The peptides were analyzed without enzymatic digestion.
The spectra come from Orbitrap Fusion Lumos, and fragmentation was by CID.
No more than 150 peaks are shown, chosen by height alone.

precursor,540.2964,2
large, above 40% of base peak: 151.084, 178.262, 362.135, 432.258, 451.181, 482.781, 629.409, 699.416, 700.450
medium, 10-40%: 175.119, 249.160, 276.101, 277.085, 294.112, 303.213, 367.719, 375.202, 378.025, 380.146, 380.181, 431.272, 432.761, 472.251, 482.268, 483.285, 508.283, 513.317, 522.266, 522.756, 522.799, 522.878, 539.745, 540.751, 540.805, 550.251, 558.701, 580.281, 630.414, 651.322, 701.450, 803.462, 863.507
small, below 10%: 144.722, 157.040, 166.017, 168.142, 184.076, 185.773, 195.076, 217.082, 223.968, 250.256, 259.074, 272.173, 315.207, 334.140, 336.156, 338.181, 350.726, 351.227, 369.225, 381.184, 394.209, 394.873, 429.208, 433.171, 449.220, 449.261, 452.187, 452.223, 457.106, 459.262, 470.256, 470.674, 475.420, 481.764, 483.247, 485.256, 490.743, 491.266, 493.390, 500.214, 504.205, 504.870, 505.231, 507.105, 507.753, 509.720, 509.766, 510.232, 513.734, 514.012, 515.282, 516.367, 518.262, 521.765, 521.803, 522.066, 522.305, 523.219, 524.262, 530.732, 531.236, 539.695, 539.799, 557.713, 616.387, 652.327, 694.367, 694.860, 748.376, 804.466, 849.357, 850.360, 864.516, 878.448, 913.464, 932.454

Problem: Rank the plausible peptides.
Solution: DTYAVVQKR
Chance of being right: 99%
Alternative assignments: none

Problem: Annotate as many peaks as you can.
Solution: 175.12 y_1 +R, 303.21 y_2 +K, 431.27 y_3 +Q, 629.41 y_5 +VV, 315.21 y_5++, 700.45 y_6 +A, 350.73 y_6++, 863.51 y_7 +Y, 432.26 y_7++, 482.78 y_8++ +T, 217.08 b_2 +DT, 380.15 b_3 +Y, 451.18 b_4 +A, 550.25 b_5 +V, 513.32 y_4-NH3, 362.14 b_3-H2O, 433.17 b_4-H2O, 336.16 int. TYA, 351.23 y_6++ iso1, 432.76 y_7++ iso1, 452.19 b_4 iso1, 483.29 y_8++ iso1, 630.41 y_5 iso1, 701.45 y_6 iso1, 864.52 y_7 iso1

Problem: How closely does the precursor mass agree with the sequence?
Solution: The calculated m/z equals 540.2958; accordingly, the error equals +1.1 ppm.